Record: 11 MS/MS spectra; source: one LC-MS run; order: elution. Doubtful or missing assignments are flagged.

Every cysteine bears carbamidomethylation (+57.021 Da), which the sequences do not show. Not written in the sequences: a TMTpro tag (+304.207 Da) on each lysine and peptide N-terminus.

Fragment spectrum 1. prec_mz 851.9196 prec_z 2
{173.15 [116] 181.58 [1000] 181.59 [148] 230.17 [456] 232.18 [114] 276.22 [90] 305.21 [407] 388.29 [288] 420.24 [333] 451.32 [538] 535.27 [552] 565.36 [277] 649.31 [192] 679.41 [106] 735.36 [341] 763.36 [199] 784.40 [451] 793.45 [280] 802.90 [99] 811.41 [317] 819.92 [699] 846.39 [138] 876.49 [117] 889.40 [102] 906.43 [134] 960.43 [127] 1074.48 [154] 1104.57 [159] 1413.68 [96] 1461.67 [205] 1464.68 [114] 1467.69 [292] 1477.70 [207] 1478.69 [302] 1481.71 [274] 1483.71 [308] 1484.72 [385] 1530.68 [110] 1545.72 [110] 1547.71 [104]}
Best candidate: DDNNM[Oxidation]NNNK
Confidence: secure
Modifications: oxidation on M5
Molecular formula: C55[13C]14H113N17[15N]4O26S
Mass error: +0.5 ppm
Observed mass: 1701.825 Da
Residues the ladder does not order: none
Fragment ions: 305.21 cleaved tag, 420.24 b1, 451.32 y1, 535.27 b2, 565.36 y2, 649.31 b3, 679.41 y3, 735.36 a4, 763.36 b4, 793.45 y4, 819.92 precursor-CH4SO²⁺, 846.39 b5-CH4SO, 876.49 y5-CH4SO, 960.43 b6-CH4SO, 1074.48 b7-CH4SO, 1104.57 y7-CH4SO

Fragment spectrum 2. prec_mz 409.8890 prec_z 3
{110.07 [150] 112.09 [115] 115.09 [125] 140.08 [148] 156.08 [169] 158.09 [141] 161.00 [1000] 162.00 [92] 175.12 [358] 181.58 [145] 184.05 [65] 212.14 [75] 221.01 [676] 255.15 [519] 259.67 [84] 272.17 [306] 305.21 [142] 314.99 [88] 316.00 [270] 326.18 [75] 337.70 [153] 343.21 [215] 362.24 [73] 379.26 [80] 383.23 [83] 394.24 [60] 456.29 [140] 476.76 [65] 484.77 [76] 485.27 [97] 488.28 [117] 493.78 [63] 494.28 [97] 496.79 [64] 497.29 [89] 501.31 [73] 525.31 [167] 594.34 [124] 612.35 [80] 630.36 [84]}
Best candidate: GRSS[Phospho]LAPR
Confidence: probable
Lower-ranked matches: GRS[Phospho]SLAPR - outside chance
The peaks do not settle the modification site.
Modifications: phosphorylation on S4
Molecular formula: C42[13C]7H88N15[15N]2O17P
Mass error: -0.5 ppm
Observed mass: 1226.645 Da
Residues the ladder does not order: S3-S4
Fragment ions (best match): 112.09 immonium R-NH3, 158.09 y1-NH3, 175.12 y1, 255.15 y2-NH3, 259.67 b2²⁺, 272.17 y2, 305.21 cleaved tag, 326.18 y3-NH3, 337.70 b4-H3PO4²⁺, 343.21 y3, 362.24 b1, 394.24 b5-H3PO4²⁺, 456.29 y4, 501.31 b2-NH3, 525.31 y5-H3PO4, 612.35 y6-H3PO4

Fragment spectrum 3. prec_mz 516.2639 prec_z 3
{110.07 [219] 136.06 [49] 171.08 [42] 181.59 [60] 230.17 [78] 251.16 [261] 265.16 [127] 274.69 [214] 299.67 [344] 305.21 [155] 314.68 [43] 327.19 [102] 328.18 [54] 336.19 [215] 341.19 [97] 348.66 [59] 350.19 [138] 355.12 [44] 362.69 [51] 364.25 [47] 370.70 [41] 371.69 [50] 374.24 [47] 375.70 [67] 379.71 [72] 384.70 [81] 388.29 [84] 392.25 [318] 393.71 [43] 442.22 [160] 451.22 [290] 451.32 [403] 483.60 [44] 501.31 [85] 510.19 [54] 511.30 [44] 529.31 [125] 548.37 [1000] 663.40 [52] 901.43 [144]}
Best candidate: SHS[Phospho]TSDPK
Confidence: probable
Modifications: phosphorylation on S3
Molecular formula: C50[13C]14H106N13[15N]4O24P
Mass error: +0.9 ppm
Observed mass: 1545.770 Da
Residues the ladder does not order: T4-S5
Fragment ions: 110.07 immonium H, 265.16 b2²⁺, 274.69 y2²⁺, 299.67 b3-H3PO4²⁺, 305.21 cleaved tag, 348.66 b3²⁺, 350.19 b4-H3PO4²⁺, 364.25 a1, 392.25 b1, 393.71 b5-H3PO4²⁺, 451.22 b6-H3PO4²⁺, 451.32 y1, 483.60 precursor-H3PO4³⁺, 501.31 a2, 511.30 b2-H2O, 529.31 b2, 548.37 y2, 663.40 y3, 901.43 b6-H3PO4

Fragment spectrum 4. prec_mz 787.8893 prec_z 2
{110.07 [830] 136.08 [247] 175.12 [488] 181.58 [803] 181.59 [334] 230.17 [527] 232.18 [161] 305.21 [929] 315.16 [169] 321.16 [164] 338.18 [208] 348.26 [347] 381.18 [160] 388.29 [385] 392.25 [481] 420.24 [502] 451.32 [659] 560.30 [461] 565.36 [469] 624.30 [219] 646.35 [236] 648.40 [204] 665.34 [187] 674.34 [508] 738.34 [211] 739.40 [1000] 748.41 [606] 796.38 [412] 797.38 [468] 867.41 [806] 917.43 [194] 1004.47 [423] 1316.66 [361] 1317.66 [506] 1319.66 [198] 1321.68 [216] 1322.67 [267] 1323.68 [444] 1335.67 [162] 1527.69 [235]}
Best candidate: SYNS[Phospho]SSNK
Confidence: outside chance
Lower-ranked matches: SYNSSS[Phospho]NK - outside chance; SYNSS[Phospho]SNK - outside chance; SY[Phospho]NSSSNK - outside chance
The peaks do not settle the modification site.
Observed mass: 1573.764 Da
Fragment ions (best match): 136.08 immonium Y, 305.21 cleaved tag, 392.25 b1, 451.32 y1, 565.36 y2

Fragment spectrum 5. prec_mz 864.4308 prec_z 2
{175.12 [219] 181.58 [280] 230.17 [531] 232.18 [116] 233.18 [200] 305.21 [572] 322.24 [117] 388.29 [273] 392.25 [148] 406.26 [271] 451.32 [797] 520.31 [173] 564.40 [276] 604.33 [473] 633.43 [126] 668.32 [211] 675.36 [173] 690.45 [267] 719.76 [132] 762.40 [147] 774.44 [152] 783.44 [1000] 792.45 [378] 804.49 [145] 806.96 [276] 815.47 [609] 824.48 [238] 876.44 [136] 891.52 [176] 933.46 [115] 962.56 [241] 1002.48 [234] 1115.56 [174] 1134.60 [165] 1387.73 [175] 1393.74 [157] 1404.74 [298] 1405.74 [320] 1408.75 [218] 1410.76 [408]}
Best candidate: TM[Oxidation]DASNGS[Phospho]IK
Confidence: secure
Modifications: oxidation on M2 and phosphorylation on S8
Molecular formula: C56[13C]14H121N14[15N]4O27PS
Mass error: +0.7 ppm
Observed mass: 1726.847 Da
Residues the ladder does not order: M2-D3, A4-S8
Fragment ions: 305.21 cleaved tag, 406.26 b1, 451.32 y1, 564.40 y2, 604.33 b3-CH4SO, 633.43 y3-H3PO4, 668.32 b3, 675.36 b4-CH4SO, 690.45 y4-H3PO4, 762.40 b5-CH4SO, 804.49 y5-H3PO4, 876.44 b6-CH4SO, 891.52 y6-H3PO4, 933.46 b7-CH4SO, 962.56 y7-H3PO4

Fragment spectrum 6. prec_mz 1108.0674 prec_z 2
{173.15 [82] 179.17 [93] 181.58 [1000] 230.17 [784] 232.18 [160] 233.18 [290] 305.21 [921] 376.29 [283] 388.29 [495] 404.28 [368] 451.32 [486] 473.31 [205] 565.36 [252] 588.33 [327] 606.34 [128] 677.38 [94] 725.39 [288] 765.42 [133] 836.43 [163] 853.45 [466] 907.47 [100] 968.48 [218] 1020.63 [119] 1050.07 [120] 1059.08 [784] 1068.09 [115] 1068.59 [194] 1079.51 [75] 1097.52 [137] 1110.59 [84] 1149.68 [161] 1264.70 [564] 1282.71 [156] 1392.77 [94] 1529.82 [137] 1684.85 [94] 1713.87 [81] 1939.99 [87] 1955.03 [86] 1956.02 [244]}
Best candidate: VS[Phospho]DKEDQCNK
Confidence: secure
Modifications: phosphorylation on S2
Molecular formula: C71[13C]21H155N18[15N]6O33PS
Mass error: +1.3 ppm
Observed mass: 2214.120 Da
Residues the ladder does not order: S2-D3
Fragment ions: 305.21 cleaved tag, 376.29 a1, 404.28 b1, 451.32 y1, 473.31 b2-H3PO4, 565.36 y2, 588.33 b3-H3PO4, 677.38 DKE internal, 725.39 y3, 765.42 y7²⁺, 836.43 y4-NH3, 853.45 y4, 968.48 y5, 1020.63 b4-H3PO4, 1059.08 precursor-H3PO4²⁺, 1079.51 y6-H2O, 1097.52 y6, 1149.68 b5-H3PO4, 1264.70 b6-H3PO4, 1392.77 b7-H3PO4, 1529.82 y7, 1713.87 y9-H3PO4

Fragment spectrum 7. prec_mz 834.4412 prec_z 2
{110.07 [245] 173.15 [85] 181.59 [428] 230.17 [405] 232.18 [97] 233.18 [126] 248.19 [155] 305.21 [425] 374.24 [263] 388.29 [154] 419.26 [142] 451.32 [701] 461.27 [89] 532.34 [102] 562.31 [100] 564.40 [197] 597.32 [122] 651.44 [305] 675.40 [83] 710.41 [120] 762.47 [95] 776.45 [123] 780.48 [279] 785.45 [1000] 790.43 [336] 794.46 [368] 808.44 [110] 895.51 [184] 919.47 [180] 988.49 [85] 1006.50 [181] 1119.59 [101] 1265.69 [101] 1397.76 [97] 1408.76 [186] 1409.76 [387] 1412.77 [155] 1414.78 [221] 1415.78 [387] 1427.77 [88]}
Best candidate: S[Phospho]STLDESLK
Confidence: favoured
Lower-ranked matches: SS[Phospho]TLDESLK - outside chance
The peaks do not settle the modification site.
Observed mass: 1666.868 Da
Fragment ions (best match): 305.21 cleaved tag, 451.32 y1, 461.27 b2-H3PO4, 562.31 b3-H3PO4, 564.40 y2, 651.44 y3, 675.40 b4-H3PO4, 762.47 y4-H2O, 780.48 y4, 785.45 precursor-H3PO4²⁺, 790.43 b5-H3PO4, 895.51 y5, 919.47 b6-H3PO4, 1006.50 b7-H3PO4, 1119.59 b8-H3PO4

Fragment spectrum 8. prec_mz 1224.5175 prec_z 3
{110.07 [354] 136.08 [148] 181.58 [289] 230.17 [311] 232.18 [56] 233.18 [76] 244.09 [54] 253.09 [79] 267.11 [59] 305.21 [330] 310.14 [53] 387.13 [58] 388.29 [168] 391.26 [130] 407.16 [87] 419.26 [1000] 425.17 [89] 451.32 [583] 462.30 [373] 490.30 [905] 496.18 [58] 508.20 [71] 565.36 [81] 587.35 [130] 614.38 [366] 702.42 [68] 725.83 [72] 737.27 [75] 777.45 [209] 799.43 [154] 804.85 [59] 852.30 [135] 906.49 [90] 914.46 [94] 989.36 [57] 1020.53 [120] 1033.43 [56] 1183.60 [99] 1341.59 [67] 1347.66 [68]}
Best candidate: NAPPDDT[Phospho]NDDHENDNNYYYNEYYK
Confidence: probable
Modifications: phosphorylation on T7
Molecular formula: C144[13C]14H218N35[15N]4O60P
Mass error: +0.3 ppm
Observed mass: 3670.531 Da
Residues the ladder does not order: P4-D5, T7-Y18
Fragment ions: 110.07 immonium H, 136.08 immonium Y, 244.09 EN internal, 253.09 DH internal, 267.11 HE internal, 305.21 cleaved tag, 310.14 PPD internal, 391.26 a1, 407.16 YNE internal, 419.26 b1, 425.17 PPDD internal, 451.32 y1, 462.30 a2, 490.30 b2, 496.18 DHEN internal, 587.35 b3, 614.38 y2, 777.45 y3, 799.43 b5, 906.49 y4, 914.46 b6, 1020.53 y5, 1183.60 y6, 1341.59 b10-H3PO4

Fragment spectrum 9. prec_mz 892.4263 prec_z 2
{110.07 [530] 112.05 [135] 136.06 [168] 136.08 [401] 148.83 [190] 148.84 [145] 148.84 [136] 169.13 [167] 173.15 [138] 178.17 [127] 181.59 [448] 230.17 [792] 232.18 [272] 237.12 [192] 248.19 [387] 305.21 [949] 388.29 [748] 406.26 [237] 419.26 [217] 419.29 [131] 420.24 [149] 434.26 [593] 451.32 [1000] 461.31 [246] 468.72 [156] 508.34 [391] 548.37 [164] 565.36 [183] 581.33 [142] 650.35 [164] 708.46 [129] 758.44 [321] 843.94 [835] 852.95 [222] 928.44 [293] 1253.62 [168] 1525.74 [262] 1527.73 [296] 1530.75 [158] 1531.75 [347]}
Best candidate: EFS[Phospho]YDSYGK
Confidence: secure
Modifications: phosphorylation on S3
Molecular formula: C66[13C]14H117N12[15N]4O27P
Mass error: +1.0 ppm
Observed mass: 1782.838 Da
Residues the ladder does not order: S3-D5, S6-Y7
Fragment ions: 136.08 immonium Y, 305.21 cleaved tag, 406.26 a1, 434.26 b1, 451.32 y1, 508.34 y2, 581.33 b2, 650.35 b3-H3PO4, 758.44 y4, 928.44 b5-H3PO4

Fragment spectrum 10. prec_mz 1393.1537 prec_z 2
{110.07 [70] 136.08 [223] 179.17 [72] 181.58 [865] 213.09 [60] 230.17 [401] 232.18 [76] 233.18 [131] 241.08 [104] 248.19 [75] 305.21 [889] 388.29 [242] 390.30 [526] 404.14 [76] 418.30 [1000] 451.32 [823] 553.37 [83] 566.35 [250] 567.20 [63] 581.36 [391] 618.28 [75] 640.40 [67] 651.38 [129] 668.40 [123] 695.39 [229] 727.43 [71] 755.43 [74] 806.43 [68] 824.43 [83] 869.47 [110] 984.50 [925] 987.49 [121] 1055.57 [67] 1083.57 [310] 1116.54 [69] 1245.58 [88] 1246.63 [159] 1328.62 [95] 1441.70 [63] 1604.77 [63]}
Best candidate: IYSSNDVYLT[Phospho]EEYEEDK
Confidence: secure
Modifications: phosphorylation on T10
Molecular formula: C108[13C]14H184N21[15N]4O46P
Mass error: +0.4 ppm
Observed mass: 2784.293 Da
Residues the ladder does not order: L9-T10
Fragment ions: 136.08 immonium Y, 305.21 cleaved tag, 390.30 a1, 404.14 SSND internal, 418.30 b1, 451.32 y1, 553.37 a2, 566.35 y2, 581.36 b2, 640.40 a3, 668.40 b3, 695.39 y3, 727.43 a4, 755.43 b4, 806.43 y4-H2O, 824.43 y4, 869.47 b5, 984.50 b6, 987.49 y5, 1055.57 a7, 1083.57 b7, 1116.54 y6, 1245.58 y7, 1246.63 b8, 1328.62 y8-H3PO4, 1441.70 y9-H3PO4, 1604.77 y10-H3PO4

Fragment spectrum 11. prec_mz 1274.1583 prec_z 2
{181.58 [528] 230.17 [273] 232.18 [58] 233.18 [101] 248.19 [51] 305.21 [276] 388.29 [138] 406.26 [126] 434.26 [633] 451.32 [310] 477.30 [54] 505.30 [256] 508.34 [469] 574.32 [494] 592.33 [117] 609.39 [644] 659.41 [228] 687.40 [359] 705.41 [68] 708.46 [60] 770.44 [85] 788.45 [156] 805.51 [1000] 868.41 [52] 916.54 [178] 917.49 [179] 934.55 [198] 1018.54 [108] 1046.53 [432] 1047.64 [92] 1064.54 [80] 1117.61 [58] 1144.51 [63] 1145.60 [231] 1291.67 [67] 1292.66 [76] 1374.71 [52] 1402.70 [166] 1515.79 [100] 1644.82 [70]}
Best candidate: EASIT[Phospho]EEVEQIEPVTGK
Confidence: probable
Lower-ranked matches: EAS[Phospho]ITEEVEQIEPVTGK - outside chance
The peaks do not settle the modification site.
Modifications: phosphorylation on T5
Molecular formula: C95[13C]14H182N21[15N]4O41P
Mass error: +0.3 ppm
Observed mass: 2546.302 Da
Residues the ladder does not order: T5-E7, V8-Q10
Fragment ions (best match): 305.21 cleaved tag, 406.26 a1, 434.26 b1, 451.32 y1, 477.30 a2, 505.30 b2, 508.34 y2, 574.32 b3-H2O, 592.33 b3, 609.39 y3, 687.40 b4-H2O, 705.41 b4, 708.46 y4, 788.45 b5-H3PO4, 805.51 y5, 868.41 b5-H2O, 916.54 y6-H2O, 917.49 b6-H3PO4, 934.55 y6, 1046.53 b7-H3PO4, 1047.64 y7, 1144.51 b7, 1145.60 b8-H3PO4, 1402.70 b10-H3PO4, 1515.79 b11-H3PO4, 1644.82 b12-H3PO4

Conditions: In terms of species, the sample is from Plasmodium falciparum 3D7. Digestion was done with trypsin. For these measurements the instrument was Orbitrap Eclipse and fragmentation was done by HCD.